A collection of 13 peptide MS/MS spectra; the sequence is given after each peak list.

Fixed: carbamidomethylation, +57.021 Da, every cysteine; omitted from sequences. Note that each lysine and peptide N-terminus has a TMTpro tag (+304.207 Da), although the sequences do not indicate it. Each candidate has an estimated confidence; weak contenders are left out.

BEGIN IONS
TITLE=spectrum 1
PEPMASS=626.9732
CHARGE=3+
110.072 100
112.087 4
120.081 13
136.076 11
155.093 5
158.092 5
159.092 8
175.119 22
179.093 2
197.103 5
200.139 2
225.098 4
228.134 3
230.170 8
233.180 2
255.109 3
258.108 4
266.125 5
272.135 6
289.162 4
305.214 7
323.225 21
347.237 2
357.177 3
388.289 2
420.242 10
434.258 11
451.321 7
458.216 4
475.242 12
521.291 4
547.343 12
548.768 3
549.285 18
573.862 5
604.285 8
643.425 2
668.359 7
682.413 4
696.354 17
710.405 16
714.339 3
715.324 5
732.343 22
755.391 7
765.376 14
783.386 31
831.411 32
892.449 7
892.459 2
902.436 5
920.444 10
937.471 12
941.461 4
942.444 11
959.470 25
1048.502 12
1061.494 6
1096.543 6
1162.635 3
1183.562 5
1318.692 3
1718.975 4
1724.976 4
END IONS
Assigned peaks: 110.072 [H immonium] | 831.411 [y6] | 783.386 [b4] | 959.470 [y7] | 175.119 [y1] | 732.343 [y5] | 549.285 [b2] | 696.354 [b3] | 765.376 [b4-18] | 120.081 [F immonium] | 475.242 [y3] | 1048.502 [b6] | 942.444 [y7-17] | 420.242 [b1] | 920.444 [b5] | 604.285 [y4] | 159.092 [W immonium] | 755.391 [a4] | 305.214 [whole tag] | 668.359 [a3] | 892.449 [a5] | 272.135 [y2-17] | 1183.562 [y9] | 902.436 [b5-18] | 266.125 [int HQ] | 197.103 [int SH-28] | 158.092 [y1-17] | 521.291 [a2] | 112.087 [R-17 immonium] | 225.098 [int SH] | 258.108 [int QE] | 458.216 [y3-17] | 289.162 [y2] | 941.461 [y7-18] | 714.339 [y5-18] | 228.134 [int QV] | 357.177 [int VQE] | 548.768 [y8(2+)] | 200.139 [int QV-28]
Plausible peptides:
1. DEFSHQVQEWNR (0.99)
Elemental formula: C76[13C]7H120N22[15N]2O26
Mass error: -0.2 ppm

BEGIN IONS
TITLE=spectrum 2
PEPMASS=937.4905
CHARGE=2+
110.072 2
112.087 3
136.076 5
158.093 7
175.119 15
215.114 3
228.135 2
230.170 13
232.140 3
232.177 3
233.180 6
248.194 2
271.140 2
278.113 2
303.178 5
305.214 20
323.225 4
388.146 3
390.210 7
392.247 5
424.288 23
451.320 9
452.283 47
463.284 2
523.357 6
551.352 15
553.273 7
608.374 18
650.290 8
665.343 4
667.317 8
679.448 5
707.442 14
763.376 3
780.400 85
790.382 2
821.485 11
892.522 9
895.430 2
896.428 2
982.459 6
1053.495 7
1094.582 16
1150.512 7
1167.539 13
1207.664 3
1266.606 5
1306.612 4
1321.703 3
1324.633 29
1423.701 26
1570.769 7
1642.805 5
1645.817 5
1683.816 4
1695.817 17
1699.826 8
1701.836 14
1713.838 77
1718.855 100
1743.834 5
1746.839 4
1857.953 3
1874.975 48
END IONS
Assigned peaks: 780.400 [y7] | 452.283 [b1] | 424.288 [a1] | 305.214 [whole tag] | 608.374 [b3] | 1094.582 [b8] | 175.119 [y1] | 551.352 [b2] | 707.442 [b4] | 1167.539 [y11] | 821.485 [b5] | 892.522 [b6] | 667.317 [y6] | 650.290 [y6-17] | 1053.495 [y10] | 390.210 [y4] | 553.273 [y5] | 158.093 [y1-17] | 1150.512 [y11-17] | 982.459 [y9] | 523.357 [a2] | 303.178 [y3] | 1266.606 [y12] | 679.448 [a4] | 136.076 [Y immonium] | 1306.612 [y13-17] | 112.087 [R-17 immonium] | 215.114 [y2-17] | 1207.664 [b9] | 232.140 [y2] | 388.146 [int NASD] | 763.376 [y7-17] | 1321.703 [b10] | 228.135 [int IN] | 271.140 [int GVN] | 278.113 [int NY] | 896.428 [y8 iso1] | 895.430 [y8]
Plausible peptides:
1. FVGVNASDINYSAGR (0.99)
Elemental formula: C76[13C]7H129N21[15N]2O26
Mass error: +0.5 ppm

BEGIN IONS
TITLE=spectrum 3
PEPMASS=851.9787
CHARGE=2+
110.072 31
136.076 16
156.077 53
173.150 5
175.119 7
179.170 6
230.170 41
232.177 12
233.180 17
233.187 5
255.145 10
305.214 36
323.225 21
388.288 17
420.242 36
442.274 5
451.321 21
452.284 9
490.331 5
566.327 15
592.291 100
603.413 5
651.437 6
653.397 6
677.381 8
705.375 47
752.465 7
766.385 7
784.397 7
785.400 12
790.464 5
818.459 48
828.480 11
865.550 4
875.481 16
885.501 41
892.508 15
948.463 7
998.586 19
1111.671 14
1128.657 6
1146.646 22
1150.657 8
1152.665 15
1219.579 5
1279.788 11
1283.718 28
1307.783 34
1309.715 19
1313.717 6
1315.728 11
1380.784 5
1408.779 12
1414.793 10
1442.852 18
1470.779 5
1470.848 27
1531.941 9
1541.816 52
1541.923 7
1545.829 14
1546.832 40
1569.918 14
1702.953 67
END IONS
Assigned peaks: 592.291 [b3] | 1702.953 [p] | 818.459 [b5] | 705.375 [b4] | 885.501 [y5] | 305.214 [whole tag] | 420.242 [b1] | 1307.783 [b7] | 1283.718 [y9] | 1470.848 [b8] | 998.586 [y6] | 1442.852 [a8] | 136.076 [Y immonium] | 875.481 [b6] | 1569.918 [b9] | 1111.671 [y7] | 1279.788 [a7] | 828.480 [y4] | 677.381 [a4] | 1541.923 [a9] | 752.465 [int GKYV] | 653.397 [int GKY] | 790.464 [a5] | 603.413 [int LGK]
Plausible peptides:
1. DGDILGKYVD (0.99)
Elemental formula: C64[13C]14H125N13[15N]4O24
Mass error: -0.4 ppm

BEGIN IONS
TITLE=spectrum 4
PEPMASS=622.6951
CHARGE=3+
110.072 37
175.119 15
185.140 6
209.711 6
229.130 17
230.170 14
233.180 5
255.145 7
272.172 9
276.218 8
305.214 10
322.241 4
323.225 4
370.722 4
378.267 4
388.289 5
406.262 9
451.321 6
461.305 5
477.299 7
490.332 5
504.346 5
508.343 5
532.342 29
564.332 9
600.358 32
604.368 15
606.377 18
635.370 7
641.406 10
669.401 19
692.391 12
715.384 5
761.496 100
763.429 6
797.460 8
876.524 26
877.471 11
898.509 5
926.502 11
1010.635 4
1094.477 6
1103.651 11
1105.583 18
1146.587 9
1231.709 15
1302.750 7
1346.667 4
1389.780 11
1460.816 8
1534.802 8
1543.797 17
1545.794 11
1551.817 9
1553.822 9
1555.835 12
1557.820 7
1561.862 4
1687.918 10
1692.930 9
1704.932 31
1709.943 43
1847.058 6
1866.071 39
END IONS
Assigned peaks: 1866.071 [p] | 175.119 [y1] | 1231.709 [y10] | 692.391 [b5] | 1103.651 [y8] | 305.214 [whole tag] | 635.370 [b4] | 763.429 [b6]
Plausible peptides:
1. ASATGAGPAAAEKR (0.90)
Elemental formula: C67[13C]14H138N20[15N]4O25
Mass error: +1.0 ppm

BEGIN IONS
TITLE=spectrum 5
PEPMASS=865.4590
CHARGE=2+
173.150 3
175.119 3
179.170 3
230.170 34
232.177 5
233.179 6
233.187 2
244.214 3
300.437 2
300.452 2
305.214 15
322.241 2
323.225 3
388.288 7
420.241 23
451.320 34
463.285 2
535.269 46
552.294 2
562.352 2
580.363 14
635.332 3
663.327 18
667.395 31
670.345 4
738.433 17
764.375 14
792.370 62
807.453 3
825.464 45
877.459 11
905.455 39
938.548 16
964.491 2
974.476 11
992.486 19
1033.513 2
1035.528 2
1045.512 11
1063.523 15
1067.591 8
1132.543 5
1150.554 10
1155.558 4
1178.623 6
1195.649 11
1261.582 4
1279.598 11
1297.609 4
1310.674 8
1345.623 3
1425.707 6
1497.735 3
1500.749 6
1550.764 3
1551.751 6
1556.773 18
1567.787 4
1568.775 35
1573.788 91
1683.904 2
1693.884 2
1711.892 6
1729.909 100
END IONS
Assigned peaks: 1729.909 [p] | 792.370 [b4] | 535.269 [b2] | 825.464 [y5] | 905.455 [b5] | 451.320 [y1] | 667.395 [y3] | 420.241 [b1] | 992.486 [b6] | 663.327 [b3] | 738.433 [y4] | 938.548 [y6] | 1063.523 [b7] | 305.214 [whole tag] | 580.363 [y2] | 764.375 [a4] | 1195.649 [y8] | 1279.598 [b9] | 974.476 [b6-18] | 1045.512 [b7-18] | 877.459 [a5] | 1150.554 [b8] | 1310.674 [y9] | 1067.591 [y7] | 1178.623 [y8-17] | 1132.543 [b8-18] | 1261.582 [b9-18] | 807.453 [y5-18] | 635.332 [a3] | 964.491 [a6] | 1035.528 [a7] | 562.352 [y2-18]
Plausible peptides:
1. DDQEISASEK (0.99)
Elemental formula: C60[13C]14H122N14[15N]4O28
Mass error: +0.4 ppm

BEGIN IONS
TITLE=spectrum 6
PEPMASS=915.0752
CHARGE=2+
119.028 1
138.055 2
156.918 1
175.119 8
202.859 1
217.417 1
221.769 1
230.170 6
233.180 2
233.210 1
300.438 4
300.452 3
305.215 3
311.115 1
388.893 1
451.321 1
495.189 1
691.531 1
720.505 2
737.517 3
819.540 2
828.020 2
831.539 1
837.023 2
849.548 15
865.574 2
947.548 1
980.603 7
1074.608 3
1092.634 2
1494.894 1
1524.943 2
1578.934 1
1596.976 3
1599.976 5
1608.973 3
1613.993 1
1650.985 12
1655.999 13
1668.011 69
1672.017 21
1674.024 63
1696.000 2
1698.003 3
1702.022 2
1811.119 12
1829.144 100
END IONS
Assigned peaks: 1829.144 [p] | 849.548 [y4] | 175.119 [y1] | 980.603 [b3] | 737.517 [b1] | 305.215 [whole tag] | 720.505 [y3] | 865.574 [b2] | 1092.634 [y6] | 828.020 [b6(2+)] | 947.548 [y5-17] | 831.539 [y4-18]
Plausible peptides:
1. KQDELKR (0.90)
Elemental formula: C62[13C]21H144N16[15N]6O22
Mass error: +0.3 ppm

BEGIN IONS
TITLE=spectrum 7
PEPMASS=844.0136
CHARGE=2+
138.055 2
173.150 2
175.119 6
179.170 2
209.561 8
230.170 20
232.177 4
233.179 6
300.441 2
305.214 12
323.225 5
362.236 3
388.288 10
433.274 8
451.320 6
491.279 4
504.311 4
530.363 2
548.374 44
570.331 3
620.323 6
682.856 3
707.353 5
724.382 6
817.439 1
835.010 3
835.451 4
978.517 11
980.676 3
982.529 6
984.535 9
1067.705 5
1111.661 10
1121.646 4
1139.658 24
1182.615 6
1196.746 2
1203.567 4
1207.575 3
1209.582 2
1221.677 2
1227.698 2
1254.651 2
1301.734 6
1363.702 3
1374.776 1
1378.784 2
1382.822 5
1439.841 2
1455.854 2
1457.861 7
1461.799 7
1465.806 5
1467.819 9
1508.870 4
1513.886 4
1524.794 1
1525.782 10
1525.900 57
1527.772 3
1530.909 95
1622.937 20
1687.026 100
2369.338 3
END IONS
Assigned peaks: 1687.026 [p] | 548.374 [y2] | 1139.658 [b5] | 305.214 [whole tag] | 1111.661 [a5] | 620.323 [b3] | 451.320 [y1] | 707.353 [b4] | 1067.705 [y4] | 491.279 [b2] | 1121.646 [b5-18] | 570.331 [b5(2+)] | 362.236 [b1] | 980.676 [y3] | 835.010 [p-18(2+)] | 1196.746 [y5] | 530.363 [y2-18]
Plausible peptides:
1. GEESKPK (0.99)
Elemental formula: C56[13C]21H130N12[15N]6O22
Mass error: -0.4 ppm

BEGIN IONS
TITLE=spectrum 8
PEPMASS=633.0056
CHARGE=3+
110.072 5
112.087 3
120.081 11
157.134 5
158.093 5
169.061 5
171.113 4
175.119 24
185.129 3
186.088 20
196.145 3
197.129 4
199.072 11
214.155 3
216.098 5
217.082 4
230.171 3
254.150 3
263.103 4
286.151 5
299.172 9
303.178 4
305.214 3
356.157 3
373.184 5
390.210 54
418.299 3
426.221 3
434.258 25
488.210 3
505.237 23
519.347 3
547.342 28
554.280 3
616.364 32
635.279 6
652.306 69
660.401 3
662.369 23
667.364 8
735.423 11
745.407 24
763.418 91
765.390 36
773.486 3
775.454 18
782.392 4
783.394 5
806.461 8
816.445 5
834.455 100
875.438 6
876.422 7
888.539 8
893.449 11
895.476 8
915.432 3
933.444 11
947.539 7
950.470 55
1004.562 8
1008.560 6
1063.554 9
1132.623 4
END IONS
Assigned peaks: 834.455 [b5] | 763.418 [b4] | 652.306 [y5] | 950.470 [y8] | 390.210 [y3] | 765.390 [y6] | 616.364 [b3-18] | 547.342 [b2] | 434.258 [b1] | 175.119 [y1] | 745.407 [b4-18] | 505.237 [y4] | 186.088 [int GQ] | 893.449 [y7] | 199.072 [int SE-18] | 735.423 [a4] | 120.081 [F immonium] | 933.444 [y8-17] | 1063.554 [y9] | 299.172 [int LGQ] | 1004.562 [b7] | 806.461 [a5] | 947.539 [b6] | 876.422 [y7-17] | 875.438 [y7-18] | 635.279 [y5-17] | 158.093 [y1-17] | 216.098 [int SQ] | 157.134 [int AL-28] | 816.445 [b5-18] | 286.151 [y2-17] | 373.184 [y3-17] | 263.103 [int FD] | 171.113 [int LG] | 1132.623 [b8] | 217.082 [int SE] | 303.178 [y2] | 519.347 [a2] | 185.129 [int AL] | 488.210 [y4-17] | 305.214 [whole tag] | 112.087 [R-17 immonium]
Plausible peptides:
1. ELSEALGQIFDSQR (0.99)
Elemental formula: C76[13C]7H134N20[15N]2O28
Mass error: +1.9 ppm

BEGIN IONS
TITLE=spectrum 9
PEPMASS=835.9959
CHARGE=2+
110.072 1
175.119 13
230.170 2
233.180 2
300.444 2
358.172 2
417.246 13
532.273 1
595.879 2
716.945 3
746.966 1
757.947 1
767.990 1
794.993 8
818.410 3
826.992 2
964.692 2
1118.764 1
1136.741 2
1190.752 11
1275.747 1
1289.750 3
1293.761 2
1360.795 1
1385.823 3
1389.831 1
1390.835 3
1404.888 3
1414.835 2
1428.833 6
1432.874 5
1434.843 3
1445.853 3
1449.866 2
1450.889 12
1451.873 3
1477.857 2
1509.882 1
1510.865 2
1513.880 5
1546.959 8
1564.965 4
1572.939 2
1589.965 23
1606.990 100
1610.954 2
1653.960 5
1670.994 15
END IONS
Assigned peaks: 1670.994 [p] | 175.119 [y1] | 417.246 [y3] | 1190.752 [b5-64] | 1432.874 [b7-64] | 826.992 [p-18(2+)] | 964.692 [a3] | 532.273 [y4]
Plausible peptides:
1. KVRM(+15.99)DLER (0.90)
Elemental formula: C59[13C]14H129N17[15N]4O20S
Mass error: -1.3 ppm

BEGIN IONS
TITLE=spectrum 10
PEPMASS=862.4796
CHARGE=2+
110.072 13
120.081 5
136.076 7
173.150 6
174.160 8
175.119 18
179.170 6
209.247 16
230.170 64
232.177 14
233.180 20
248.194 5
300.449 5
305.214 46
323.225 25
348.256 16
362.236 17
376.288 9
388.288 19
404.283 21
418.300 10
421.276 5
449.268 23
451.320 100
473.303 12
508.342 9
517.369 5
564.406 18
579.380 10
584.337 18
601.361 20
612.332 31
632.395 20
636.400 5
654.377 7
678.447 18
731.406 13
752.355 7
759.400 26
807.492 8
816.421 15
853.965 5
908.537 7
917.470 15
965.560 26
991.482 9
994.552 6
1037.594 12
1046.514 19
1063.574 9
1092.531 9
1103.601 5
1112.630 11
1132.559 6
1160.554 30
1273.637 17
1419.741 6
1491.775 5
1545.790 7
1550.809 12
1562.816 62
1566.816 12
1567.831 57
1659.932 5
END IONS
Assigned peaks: 451.320 [y1] | 305.214 [whole tag] | 612.332 [b3] | 1160.554 [b8] | 965.560 [y6] | 759.400 [b4] | 449.268 [b2] | 1046.514 [b7] | 584.337 [a3] | 564.406 [y2] | 678.447 [y3] | 362.236 [b1] | 1273.637 [b9] | 816.421 [b5] | 917.470 [b6] | 731.406 [a4] | 1112.630 [y7] | 807.492 [y4] | 908.537 [y5] | 136.076 [Y immonium] | 1132.559 [a8] | 853.965 [p-17(2+)] | 421.276 [a2] | 120.081 [F immonium]
Plausible peptides:
1. GSYFGTENLK (0.99)
Elemental formula: C66[13C]14H124N14[15N]4O23
Mass error: +0.5 ppm

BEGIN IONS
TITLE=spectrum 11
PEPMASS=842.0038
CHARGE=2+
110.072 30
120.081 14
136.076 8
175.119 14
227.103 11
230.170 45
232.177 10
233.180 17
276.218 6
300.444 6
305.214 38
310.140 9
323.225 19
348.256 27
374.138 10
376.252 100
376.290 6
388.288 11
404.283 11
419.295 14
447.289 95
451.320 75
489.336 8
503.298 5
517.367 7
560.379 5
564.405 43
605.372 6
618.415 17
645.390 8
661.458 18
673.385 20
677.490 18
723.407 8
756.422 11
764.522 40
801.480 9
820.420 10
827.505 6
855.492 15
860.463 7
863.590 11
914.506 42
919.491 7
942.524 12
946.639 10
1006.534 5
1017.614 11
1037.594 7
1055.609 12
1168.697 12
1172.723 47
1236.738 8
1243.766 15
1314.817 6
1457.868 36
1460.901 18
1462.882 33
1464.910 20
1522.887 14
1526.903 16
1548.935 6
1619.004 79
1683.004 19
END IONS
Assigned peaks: 376.252 [b1] | 447.289 [b2] | 451.320 [y1] | 1172.723 [y8-64] | 564.405 [y2] | 764.522 [y4] | 305.214 [whole tag] | 348.256 [a1] | 673.385 [b4] | 1683.004 [p] | 677.490 [y3] | 855.492 [b6-64] | 1243.766 [y9-64] | 419.295 [a2] | 942.524 [b7-64] | 1168.697 [b9-64] | 1055.609 [b8-64] | 863.590 [y5] | 756.422 [b5-64] | 374.138 [int PEM(+15.99)] | 820.420 [b5] | 645.390 [a4] | 919.491 [b6]
Plausible peptides:
1. AAPEM(+15.99)VSLLK (0.99)
Elemental formula: C63[13C]14H133N13[15N]4O21S
Mass error: -0.2 ppm

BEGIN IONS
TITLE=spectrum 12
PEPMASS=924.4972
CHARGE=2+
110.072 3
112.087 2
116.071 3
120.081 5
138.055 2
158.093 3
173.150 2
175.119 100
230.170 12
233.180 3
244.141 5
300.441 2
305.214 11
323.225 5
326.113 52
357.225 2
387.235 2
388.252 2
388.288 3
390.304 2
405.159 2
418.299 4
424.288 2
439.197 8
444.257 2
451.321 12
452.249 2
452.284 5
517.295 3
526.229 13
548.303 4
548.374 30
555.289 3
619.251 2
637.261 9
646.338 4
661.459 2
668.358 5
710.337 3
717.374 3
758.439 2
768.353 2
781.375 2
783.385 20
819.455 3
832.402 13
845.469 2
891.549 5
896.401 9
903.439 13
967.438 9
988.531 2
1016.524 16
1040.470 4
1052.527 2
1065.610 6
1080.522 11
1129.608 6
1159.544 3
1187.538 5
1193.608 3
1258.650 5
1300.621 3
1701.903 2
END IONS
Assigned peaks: 548.374 [y2] | 783.385 [b4] | 451.321 [y1] | 305.214 [whole tag] | 1065.610 [y6] | 668.358 [b3] | 1187.538 [b7] | 120.081 [F immonium] | 452.284 [b1] | 1040.470 [b6] | 1159.544 [a7] | 1300.621 [b8] | 405.159 [int PCF] | 661.459 [y3] | 424.288 [a1]
Plausible peptides:
1. FTDDPCFLPK (0.99)
Elemental formula: C73[13C]14H132N14[15N]4O23S
Mass error: +0.8 ppm

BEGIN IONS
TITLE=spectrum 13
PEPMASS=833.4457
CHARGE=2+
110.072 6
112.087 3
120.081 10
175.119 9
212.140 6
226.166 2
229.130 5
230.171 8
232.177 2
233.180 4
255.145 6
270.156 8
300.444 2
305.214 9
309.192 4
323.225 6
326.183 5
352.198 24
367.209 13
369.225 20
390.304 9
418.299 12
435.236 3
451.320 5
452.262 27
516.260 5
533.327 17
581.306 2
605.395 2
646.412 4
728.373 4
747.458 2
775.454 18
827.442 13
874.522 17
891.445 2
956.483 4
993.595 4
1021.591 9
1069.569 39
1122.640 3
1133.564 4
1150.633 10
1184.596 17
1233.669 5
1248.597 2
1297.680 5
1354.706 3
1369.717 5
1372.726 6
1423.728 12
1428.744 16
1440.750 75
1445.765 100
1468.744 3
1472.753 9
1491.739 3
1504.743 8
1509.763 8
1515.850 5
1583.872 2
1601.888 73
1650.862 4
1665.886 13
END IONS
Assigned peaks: 1069.569 [y9-64] | 452.262 [y4-64] | 352.198 [y3-17] | 369.225 [y3] | 775.454 [b4] | 1184.596 [y10-64] | 874.522 [b5] | 533.327 [b2] | 1665.886 [p] | 827.442 [y7-64] | 418.299 [b1] | 1150.633 [b7] | 120.081 [F immonium] | 175.119 [y1] | 305.214 [whole tag] | 390.304 [a1] | 1021.591 [b6] | 255.145 [y2-17] | 1233.669 [b8-64] | 516.260 [y4] | 1297.680 [b8] | 728.373 [y6-64] | 646.412 [b3] | 956.483 [y8-64] | 993.595 [a6] | 1133.564 [y9] | 112.087 [R-17 immonium] | 1122.640 [a7] | 747.458 [a4] | 891.445 [y7] | 1248.597 [y10] | 581.306 [y5-64]
Plausible peptides:
1. IDLEVFEM(+15.99)PPR (0.99)
Elemental formula: C69[13C]7H121N15[15N]2O22S
Mass error: +0.0 ppm

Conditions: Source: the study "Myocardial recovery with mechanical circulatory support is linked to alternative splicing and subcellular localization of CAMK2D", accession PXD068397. The sample analysed here came from Homo sapiens. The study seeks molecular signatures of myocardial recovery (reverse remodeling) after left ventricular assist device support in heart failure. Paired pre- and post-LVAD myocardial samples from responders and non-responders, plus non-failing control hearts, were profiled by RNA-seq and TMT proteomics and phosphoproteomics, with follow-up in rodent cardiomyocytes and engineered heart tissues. Proteins were subjected to digestion with trypsin. Instrument used: Q Exactive HF-X. The peak lists were processed by MaxQuant, which moves fragments of known charge to their 1+ m/z.